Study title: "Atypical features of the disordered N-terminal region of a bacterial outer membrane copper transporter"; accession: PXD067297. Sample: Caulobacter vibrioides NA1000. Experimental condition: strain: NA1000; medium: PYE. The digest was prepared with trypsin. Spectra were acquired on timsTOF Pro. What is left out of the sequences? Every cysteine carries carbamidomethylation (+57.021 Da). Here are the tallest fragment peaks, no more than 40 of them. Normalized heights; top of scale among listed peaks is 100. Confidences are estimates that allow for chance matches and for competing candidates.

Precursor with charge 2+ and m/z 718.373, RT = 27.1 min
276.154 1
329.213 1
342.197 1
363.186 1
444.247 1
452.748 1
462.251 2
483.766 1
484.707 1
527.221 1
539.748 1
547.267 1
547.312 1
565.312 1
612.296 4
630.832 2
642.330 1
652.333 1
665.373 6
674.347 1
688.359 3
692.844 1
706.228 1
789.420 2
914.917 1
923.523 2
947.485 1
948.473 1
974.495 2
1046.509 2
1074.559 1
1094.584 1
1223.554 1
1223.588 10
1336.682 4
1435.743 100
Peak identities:
y_2+ +EK: 276.154
y_3+ +S: 363.186
y_4+ +V: 462.251
y_8+: 947.485
y_10+ +EF: 1223.588
y_10++: 612.296
y_11+ +I: 1336.682
b_3+ +VIE: 342.197
b_8+: 974.495
y_4-H2O+: 444.247
parent+: 1435.743
Peptide call: VIEFVDRDVSEK
Est. probability: 99%
Runners-up: none in contention
Calculated monoisotopic mass: 1434.7355 Da | Intensity explained: 77% | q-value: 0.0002 | Measured neutral mass: 1434.731 Da | Residues whose order the peaks leave open: V5-D8, E11-K12